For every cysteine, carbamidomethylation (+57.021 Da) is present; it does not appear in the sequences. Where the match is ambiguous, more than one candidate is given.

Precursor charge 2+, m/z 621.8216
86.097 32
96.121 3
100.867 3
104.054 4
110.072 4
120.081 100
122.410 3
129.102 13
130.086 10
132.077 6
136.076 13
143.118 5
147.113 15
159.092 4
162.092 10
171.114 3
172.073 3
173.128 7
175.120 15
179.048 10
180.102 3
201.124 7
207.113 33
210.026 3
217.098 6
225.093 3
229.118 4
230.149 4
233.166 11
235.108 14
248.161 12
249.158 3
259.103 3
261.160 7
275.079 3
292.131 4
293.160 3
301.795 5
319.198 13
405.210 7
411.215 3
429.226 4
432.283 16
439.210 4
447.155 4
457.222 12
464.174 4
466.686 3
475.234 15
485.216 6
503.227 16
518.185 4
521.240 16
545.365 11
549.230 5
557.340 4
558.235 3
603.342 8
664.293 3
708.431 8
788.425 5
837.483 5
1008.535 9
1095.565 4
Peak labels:
L/I immonium 86.097
F immonium 120.081
y_1-H2O 129.102
y_1-NH3 130.086
Y immonium 136.076
y_1 147.113
internal-GN 172.073
a_2 207.113
b_2-H2O 217.098
y_2-H2O 230.149
b_2 235.108
y_2 248.161
internal-SGN 259.103
b_3 292.131
y_3 319.198
y_4 432.283
internal-GNEY 464.174
b_5-NH3 518.185
y_5 545.365
y_6 708.431
y_9 1008.535
y_10 1095.565
Proposed sequence: FSGNEYILATK
Certainty: 0.99
Mods: none
Molecular formula: C57H87N13O18
Error: -0.4 ppm
Backbone bonds with an ion: 9 of 10
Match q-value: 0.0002
Source protein: High affinity cAMP-specific and IBMX-insensitive 3',5'-cyclic phosphodiesterase 8A (Pde8a, O88502)
Residues: 451-461
Species: Mus musculus
Neutral mass: 1241.629 Da
Order not fixed by the main ion series: N4-E5

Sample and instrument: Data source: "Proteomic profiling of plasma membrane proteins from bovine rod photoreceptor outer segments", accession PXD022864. The study covers Bos taurus and Mus musculus. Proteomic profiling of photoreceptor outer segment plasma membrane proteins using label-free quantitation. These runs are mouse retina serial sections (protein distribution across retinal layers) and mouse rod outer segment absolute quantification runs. Sample details: material: retina serial section; section number: 2. The digest was prepared with trypsin. The mass spectrometer used was Q Exactive HF, with HCD as the fragmentation method.